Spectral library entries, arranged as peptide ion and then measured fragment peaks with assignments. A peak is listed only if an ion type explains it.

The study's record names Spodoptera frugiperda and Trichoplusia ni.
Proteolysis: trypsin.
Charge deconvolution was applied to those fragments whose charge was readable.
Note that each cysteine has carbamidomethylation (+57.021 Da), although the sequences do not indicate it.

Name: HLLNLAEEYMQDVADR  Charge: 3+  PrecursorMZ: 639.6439
[110.072:222] [imm H];
[136.076:999] [imm Y];
[143.118:158] [VA-CO internal];
[158.093:57] [y1-NH3];
[171.114:71] [VA internal];
[175.119:607] [y1];
[201.087:62] [AE internal];
[223.156:89] [a2];
[241.082:68] [EE-H2O internal];
[251.150:222] [b2];
[259.092:82] [EE internal];
[290.145:68] [y2];
[346.224:70] [b3-H2O];
[361.182:228] [y3];
[364.233:64] [b3];
[460.253:401] [y4];
[478.277:242] [b4];
[563.367:63] [a5];
[575.279:374] [y5];
[591.363:400] [b5];
[662.400:374] [b6];
[685.322:139] [y6-H2O];
[686.311:184] [y6-NH3];
[703.336:432] [y6];
[791.442:243] [b7];
[834.377:390] [y7];
[920.486:330] [b8];
[997.442:202] [y8];
[1083.546:75] [b9]
P(correct): 99%